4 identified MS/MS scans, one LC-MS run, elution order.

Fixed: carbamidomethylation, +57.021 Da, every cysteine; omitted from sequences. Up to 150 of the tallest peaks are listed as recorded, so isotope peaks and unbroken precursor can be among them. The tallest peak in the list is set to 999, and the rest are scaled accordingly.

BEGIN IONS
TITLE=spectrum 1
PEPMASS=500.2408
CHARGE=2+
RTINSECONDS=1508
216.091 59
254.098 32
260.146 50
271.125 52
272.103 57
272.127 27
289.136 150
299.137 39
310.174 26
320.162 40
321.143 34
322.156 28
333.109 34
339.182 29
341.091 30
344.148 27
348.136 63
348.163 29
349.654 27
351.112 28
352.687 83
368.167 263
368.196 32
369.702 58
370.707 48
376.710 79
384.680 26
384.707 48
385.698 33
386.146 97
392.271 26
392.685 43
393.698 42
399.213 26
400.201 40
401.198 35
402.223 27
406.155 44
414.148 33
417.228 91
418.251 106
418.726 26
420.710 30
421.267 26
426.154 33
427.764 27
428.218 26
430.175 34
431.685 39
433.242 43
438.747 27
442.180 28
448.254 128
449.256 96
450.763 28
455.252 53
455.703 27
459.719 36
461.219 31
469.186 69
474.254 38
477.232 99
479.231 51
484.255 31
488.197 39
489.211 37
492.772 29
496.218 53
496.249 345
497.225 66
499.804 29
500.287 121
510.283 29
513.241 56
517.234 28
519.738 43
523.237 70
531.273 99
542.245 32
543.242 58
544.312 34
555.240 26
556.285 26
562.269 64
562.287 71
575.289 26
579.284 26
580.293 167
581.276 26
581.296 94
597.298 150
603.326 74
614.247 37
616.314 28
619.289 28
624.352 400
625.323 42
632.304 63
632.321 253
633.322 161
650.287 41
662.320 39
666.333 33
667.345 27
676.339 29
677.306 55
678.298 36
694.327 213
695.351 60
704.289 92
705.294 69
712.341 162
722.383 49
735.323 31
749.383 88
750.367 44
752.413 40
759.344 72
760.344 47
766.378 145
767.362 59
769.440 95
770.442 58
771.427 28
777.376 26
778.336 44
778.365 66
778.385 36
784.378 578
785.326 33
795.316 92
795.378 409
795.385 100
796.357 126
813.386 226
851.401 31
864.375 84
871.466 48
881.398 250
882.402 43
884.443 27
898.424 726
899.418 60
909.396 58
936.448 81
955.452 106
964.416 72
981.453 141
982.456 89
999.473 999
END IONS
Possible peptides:
1) TNCKKYW 0.99
PTMs: only the fixed ones | Mass error: +2.7 ppm | Matched intensity: 39% | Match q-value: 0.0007
Annotation: a3 348.136, y2 368.167, int(CKK) 417.228, y3-NH3 479.231, y3 496.249, int(NCKK) 531.273, int(CKKY) 580.293, int(CKKY) 13C 581.296, y4 624.352, b5 632.321, b5 13C 633.322, y5-NH3 767.362, b6-H2O 777.376, b6-NH3 778.365, y5 784.378, b6 795.385, y6-NH3 881.398, y6-NH3 13C 882.402, y6 898.424, precursor 999.473

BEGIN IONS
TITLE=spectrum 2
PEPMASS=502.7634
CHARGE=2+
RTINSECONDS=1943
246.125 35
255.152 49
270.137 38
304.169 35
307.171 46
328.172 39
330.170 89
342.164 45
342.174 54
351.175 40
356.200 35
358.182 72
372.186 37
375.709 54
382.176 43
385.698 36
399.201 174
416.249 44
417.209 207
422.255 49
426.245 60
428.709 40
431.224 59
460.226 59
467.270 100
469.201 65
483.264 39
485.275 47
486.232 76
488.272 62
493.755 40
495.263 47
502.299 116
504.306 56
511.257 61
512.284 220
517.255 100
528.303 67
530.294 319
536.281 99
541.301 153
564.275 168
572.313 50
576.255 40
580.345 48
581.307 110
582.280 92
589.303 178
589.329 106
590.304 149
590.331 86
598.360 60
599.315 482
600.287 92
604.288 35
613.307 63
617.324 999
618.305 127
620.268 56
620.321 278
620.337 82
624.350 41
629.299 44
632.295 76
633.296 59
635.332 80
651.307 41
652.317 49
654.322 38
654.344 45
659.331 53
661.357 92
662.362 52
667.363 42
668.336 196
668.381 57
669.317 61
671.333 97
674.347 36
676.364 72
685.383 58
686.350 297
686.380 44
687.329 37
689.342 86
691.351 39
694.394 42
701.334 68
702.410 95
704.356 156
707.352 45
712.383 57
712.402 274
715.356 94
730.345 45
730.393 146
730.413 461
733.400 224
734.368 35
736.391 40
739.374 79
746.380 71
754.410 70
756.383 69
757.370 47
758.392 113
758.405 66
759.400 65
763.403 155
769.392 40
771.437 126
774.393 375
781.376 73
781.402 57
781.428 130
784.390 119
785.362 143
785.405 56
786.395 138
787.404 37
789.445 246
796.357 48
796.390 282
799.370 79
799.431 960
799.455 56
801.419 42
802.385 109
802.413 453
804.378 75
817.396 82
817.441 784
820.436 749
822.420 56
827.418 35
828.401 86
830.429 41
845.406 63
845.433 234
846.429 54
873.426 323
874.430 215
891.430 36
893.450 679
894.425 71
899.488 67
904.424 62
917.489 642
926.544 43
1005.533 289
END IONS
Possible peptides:
1) SPSLRCTAL 0.99
PTMs: only the fixed ones | Mass error: +0.2 ppm | Matched intensity: 24% | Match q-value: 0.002
Annotation: b6-H2O²⁺ 342.174, b6²⁺ 351.175, b8-NH3²⁺ 428.709, precursor-H2O²⁺ 493.755, int(SLRC) 517.255, b5 541.301, y5 620.321, b6 701.334, int(PSLRCT) 715.356, y6 733.400, a7 774.393, b7-H2O 784.390, b7-NH3 785.362, b7 802.385, y7-H2O 802.413, y7 820.436, a8 845.433, b8 873.426, b8 13C 874.430, y8-H2O 899.488, y8 917.489

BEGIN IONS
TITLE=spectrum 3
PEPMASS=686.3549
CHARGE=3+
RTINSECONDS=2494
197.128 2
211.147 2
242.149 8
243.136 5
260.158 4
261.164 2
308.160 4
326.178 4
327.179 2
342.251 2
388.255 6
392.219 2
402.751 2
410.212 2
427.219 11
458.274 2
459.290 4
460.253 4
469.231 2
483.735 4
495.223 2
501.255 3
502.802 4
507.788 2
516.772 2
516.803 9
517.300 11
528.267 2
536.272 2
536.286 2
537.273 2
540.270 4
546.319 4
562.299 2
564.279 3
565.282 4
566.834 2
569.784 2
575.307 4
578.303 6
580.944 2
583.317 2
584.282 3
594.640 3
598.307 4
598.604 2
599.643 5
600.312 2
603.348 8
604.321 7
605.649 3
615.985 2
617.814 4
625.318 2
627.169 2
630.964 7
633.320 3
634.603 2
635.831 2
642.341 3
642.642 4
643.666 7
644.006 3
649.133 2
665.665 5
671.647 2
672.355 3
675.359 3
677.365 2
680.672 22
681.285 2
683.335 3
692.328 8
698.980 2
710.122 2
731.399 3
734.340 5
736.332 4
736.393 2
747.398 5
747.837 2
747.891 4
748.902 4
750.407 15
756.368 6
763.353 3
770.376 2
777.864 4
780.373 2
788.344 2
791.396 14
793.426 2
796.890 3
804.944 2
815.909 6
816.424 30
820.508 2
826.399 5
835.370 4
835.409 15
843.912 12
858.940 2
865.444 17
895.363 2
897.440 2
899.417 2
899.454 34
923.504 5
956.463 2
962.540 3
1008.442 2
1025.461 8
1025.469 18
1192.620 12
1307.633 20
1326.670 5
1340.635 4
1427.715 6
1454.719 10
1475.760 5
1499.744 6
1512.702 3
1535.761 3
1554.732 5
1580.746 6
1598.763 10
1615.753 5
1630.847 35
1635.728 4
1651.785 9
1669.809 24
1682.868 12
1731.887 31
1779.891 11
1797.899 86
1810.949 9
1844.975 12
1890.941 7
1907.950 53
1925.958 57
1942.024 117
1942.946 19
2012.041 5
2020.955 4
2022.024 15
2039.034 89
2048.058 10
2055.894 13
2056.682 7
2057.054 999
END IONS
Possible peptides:
1) DPLTHQVKICDFGSAKQL 0.99
PTMs: only the fixed ones | Mass error: +0.8 ppm | Matched intensity: 77% | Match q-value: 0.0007
Annotation: y2-H2O 242.149, y2-NH3 243.136, y2 260.158, b3-H2O 308.160, b3 326.178, y3 388.255, b4 427.219, y4 459.290, b8²⁺ 460.253, b9-H2O²⁺ 507.788, b9²⁺ 516.803, b9²⁺ 13C 517.300, a5 536.286, y5 546.319, b5 564.279, y10²⁺ 569.784, y6 603.348, y11-NH3²⁺ 625.318, precursor-NH3³⁺ 680.672, b6 692.328, y13²⁺ 747.398, y7 750.407, b13²⁺ 756.368, b7 791.396, b15-H2O²⁺ 826.399, b15²⁺ 835.409, y8 865.444, b16²⁺ 899.454, y9-NH3 1008.442, y9 1025.469, b10 1192.620, b11 1307.633, b12 1454.719, y13-H2O 1475.760, b14-H2O 1580.746, b14 1598.763, y14 1630.847, b15-H2O 1651.785, b15 1669.809, y15 1731.887, b16-H2O 1779.891, b16 1797.899, y16 1844.975, b17-H2O 1907.950, b17 1925.958, y17 1942.024, precursor 2057.054

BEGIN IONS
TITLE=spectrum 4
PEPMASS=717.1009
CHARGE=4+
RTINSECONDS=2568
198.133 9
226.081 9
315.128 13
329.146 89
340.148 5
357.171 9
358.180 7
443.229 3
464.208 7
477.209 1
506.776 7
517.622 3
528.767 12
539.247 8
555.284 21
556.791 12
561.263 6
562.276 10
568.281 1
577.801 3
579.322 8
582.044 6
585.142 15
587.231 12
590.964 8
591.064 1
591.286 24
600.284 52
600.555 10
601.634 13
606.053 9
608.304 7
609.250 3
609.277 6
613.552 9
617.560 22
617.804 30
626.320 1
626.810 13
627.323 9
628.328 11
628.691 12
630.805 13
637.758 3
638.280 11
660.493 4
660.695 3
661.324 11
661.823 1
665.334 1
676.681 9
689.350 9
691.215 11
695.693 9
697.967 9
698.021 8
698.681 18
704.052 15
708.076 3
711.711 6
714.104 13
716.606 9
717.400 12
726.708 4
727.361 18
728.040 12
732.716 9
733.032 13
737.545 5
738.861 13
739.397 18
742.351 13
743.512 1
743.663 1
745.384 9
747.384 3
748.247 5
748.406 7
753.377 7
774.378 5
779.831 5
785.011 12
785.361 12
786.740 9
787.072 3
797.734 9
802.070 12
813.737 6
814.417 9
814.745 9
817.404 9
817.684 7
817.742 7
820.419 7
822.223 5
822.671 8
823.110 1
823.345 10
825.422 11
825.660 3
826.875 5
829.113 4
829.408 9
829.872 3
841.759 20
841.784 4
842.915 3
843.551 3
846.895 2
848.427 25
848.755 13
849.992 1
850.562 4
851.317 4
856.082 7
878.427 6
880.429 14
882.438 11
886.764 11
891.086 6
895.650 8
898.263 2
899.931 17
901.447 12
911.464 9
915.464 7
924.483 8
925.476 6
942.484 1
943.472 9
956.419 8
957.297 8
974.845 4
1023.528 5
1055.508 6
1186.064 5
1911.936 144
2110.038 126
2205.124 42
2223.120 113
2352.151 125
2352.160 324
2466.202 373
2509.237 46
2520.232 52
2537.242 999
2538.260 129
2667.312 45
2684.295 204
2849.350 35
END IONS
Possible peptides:
1) RSTSEIAM[Oxidation]DRLAEAHNLPTIENAFY 0.90
PTMs: oxidation on M8 | Mass error: -0.6 ppm | Matched intensity: 69% | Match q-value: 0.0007
Annotation: int(ENA) 315.128, y2 329.146, b5 561.263, b15³⁺ 562.276, b16³⁺ 600.284, b12-H2O²⁺ 665.334, b13²⁺ 738.861, b7 745.384, b14²⁺ 774.378, b15²⁺ 842.915, b16²⁺ 899.931, b17 1911.936, b19 2110.038, b20-H2O 2205.124, b20 2223.120, b21 2352.160, b22 2466.202, a23 2509.237, b23-NH3 2520.232, b23 2537.242, b23 13C 2538.260, b24 2684.295

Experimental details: The analysed material came from Arabidopsis thaliana. The study maps in vitro phosphorylation sites of the Arabidopsis phosphatase BSU1 (Kelch domain, phosphatase domain and full-length protein) expressed in baculovirus-infected insect cells. The proteins were analysed alone (control) or after incubation with the GSK3 kinase BIN2 expressed in E. coli, with ATP and MgCl2. Recombinant proteins run on SDS-PAGE, Coomassie-stained bands excised and digested with trypsin or chymotrypsin; nano-LC C18 reversed-phase separation with data-dependent MS/MS on a timsTOF Pro (PASEF) or Orbitrap Fusion (HCD, ion trap MS2). Enzymatic digestion was performed using chymotrypsin.